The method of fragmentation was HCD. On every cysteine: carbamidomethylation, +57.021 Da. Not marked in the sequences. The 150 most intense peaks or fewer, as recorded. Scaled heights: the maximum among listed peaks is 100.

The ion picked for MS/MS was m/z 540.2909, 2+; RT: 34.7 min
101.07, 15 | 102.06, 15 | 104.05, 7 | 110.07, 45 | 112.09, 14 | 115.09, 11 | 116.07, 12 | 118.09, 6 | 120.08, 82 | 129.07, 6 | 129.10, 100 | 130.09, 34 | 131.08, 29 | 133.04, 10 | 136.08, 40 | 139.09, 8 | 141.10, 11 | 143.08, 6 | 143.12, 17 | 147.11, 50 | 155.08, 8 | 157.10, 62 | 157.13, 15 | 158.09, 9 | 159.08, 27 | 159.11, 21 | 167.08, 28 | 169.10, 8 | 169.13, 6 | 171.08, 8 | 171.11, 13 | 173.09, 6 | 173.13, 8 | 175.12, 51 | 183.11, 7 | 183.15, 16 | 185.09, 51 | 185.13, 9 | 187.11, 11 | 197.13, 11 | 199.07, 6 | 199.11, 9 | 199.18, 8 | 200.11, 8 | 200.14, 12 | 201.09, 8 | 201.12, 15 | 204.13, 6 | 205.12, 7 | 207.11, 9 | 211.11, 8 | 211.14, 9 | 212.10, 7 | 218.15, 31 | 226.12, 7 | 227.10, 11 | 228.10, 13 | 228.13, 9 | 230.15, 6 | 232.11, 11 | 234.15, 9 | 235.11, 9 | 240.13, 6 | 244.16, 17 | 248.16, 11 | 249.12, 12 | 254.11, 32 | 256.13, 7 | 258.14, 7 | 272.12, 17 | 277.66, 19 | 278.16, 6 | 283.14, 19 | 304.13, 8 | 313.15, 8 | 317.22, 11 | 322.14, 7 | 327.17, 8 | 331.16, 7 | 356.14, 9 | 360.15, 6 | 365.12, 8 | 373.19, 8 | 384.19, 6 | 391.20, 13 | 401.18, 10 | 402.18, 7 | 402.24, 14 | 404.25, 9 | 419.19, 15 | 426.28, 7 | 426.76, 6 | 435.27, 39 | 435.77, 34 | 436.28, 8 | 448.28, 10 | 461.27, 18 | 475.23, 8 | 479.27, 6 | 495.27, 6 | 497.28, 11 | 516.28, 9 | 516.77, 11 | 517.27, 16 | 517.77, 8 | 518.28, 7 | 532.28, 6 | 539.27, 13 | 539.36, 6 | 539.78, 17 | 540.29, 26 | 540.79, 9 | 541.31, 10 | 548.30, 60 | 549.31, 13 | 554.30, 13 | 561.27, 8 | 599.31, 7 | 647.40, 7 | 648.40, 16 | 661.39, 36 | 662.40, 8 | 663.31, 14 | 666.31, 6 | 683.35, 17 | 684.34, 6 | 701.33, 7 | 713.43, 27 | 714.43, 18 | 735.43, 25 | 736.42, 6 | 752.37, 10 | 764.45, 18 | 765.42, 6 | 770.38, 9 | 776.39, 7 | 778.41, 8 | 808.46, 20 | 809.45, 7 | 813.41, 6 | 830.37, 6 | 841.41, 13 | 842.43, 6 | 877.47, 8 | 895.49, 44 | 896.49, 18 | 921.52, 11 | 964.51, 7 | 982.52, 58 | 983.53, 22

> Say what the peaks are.
147.11 is y1, 218.15 is y2, 317.22 is y3, 404.25 is y4, 461.27 is y5, 548.30 is y6, 661.39 is y7, 808.46 is y8, 895.49 is y9, 982.52 is y10, 185.09 is b2, 272.12 is b3, 419.19 is b4, 532.28 is b5, 129.10 is y1-H2O, 130.09 is y1-NH3, 200.14 is y2-H2O, 201.12 is y2-NH3, 877.47 is y9-H2O, 964.51 is y10-H2O, 167.08 is b2-H2O, 254.11 is b3-H2O, 401.18 is b4-H2O, 157.10 is a2, 391.20 is a4, 540.29 is p²⁺, 240.13 is internal ISG-H2O, 258.14 is internal ISG, 304.13 is internal SSF-H2O, 322.14 is internal SSF, 331.16 is internal SGSV, 120.08 is F immonium, 540.79 is p²⁺ iso1, 549.31 is y6 iso1, 809.45 is y8 iso1, 896.49 is y9 iso1, 983.53 is y10 iso1

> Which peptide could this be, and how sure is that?
PSSFISGSVAK
Match confidence: near certain
Other candidates: none found

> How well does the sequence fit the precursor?
By calculation the m/z is 540.2902, which means an error of +1.3 ppm.

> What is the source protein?
RalBP1-associated Eps domain-containing protein 2 (REPS2, Q8NFH8), residues 297 to 307.

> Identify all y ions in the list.
y1, y2, y3, y4, y5, y6, y7, y8, y9 and y10.